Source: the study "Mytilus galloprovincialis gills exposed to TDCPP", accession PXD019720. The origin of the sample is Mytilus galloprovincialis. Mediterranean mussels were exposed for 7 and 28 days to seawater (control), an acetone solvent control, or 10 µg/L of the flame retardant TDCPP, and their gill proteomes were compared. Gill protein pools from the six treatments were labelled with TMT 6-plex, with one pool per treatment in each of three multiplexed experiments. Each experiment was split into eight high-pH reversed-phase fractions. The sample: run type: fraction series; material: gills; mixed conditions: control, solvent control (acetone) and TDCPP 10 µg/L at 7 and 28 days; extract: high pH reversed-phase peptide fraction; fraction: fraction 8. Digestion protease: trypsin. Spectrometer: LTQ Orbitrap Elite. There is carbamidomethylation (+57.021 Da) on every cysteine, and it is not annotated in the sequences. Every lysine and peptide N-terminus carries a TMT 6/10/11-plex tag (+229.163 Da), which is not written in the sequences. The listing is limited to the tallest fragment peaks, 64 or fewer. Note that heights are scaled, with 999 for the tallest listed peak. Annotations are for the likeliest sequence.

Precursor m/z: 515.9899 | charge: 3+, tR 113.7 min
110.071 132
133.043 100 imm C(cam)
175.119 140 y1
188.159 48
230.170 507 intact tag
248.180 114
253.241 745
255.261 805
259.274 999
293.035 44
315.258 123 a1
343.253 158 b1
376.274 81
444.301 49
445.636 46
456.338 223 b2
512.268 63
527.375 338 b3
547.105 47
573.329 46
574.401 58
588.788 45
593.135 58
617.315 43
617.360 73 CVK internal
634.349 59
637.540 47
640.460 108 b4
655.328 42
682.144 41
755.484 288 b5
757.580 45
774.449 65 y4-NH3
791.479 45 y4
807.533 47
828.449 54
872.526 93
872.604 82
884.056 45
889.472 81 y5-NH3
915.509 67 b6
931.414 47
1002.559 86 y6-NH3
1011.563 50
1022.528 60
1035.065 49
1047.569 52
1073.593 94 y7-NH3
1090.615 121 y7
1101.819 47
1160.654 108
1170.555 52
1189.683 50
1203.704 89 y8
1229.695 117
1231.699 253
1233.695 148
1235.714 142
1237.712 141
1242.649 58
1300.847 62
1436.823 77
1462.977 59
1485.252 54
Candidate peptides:
1. LIALDCVKR (0.99)
Theoretical neutral mass: 1544.9478 Da; Share of listed intensity explained: 33%; Protein: DUF4476 domain-containing protein (MGAL_10B066560, A0A8B6H7A5); Location: 90-98; Species: Mytilus galloprovincialis; Neutral mass: 1544.948 Da